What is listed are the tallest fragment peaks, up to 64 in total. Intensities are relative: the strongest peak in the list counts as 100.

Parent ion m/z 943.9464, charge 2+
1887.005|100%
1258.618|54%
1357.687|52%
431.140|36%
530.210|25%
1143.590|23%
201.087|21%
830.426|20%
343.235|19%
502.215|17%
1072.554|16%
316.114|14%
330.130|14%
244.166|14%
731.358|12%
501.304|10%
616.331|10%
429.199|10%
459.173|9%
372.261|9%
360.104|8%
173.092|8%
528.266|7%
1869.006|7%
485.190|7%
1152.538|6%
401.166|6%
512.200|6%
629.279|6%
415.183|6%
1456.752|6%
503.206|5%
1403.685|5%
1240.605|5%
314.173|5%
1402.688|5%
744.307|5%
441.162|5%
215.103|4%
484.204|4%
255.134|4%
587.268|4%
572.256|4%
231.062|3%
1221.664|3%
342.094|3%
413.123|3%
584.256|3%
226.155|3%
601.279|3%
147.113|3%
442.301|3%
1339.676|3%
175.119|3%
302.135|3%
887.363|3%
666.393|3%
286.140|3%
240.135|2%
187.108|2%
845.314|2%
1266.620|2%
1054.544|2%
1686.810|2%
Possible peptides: {"AEDDVVDAEIVDDEKPK": "99%"}
Modifications: none | Elemental formula: C79H127N19O34 | Calculated monoisotopic mass: 1885.8793 Da | Matched intensity: 68% | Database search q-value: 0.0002 | Protein's organism: Streptomyces rimosus | Order taken from the database: A1-E2, E9-I10
Peak assignments:
147.113  y1
173.092  a2
187.108  DV-CO internal
201.087  b2
215.103  DV internal
226.155  y2-H2O
231.062  DD internal
244.166  y2
286.140  VDA internal
314.173  DVV internal
316.114  b3
330.130  DDV internal
342.094  EDD-H2O internal
360.104  EDD internal
372.261  y3
415.183  VDAE internal
429.199  DDVV internal
431.140  b4
459.173  EDDV internal
501.304  y4
502.215  a5
512.200  b5-H2O
528.266  y9-NH3^2
530.210  b5
616.331  y5
629.279  b6
731.358  y6
744.307  b7
830.426  y7
1054.544  y9-H2O
1072.554  y9
1143.590  y10
1240.605  y11-H2O
1258.618  y11
1339.676  y12-H2O
1357.687  y12
1456.752  y13
1686.810  y15

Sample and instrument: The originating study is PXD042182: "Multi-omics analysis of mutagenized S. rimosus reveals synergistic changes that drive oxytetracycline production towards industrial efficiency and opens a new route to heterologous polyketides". Sample: Streptomyces rimosus subsp. rimosus. The peptides come from proteins digested with trypsin. MS instrument: Q Exactive HF. These are deconvoluted peaks, so an ion of higher charge, the precursor included, can appear at its 1+ m/z.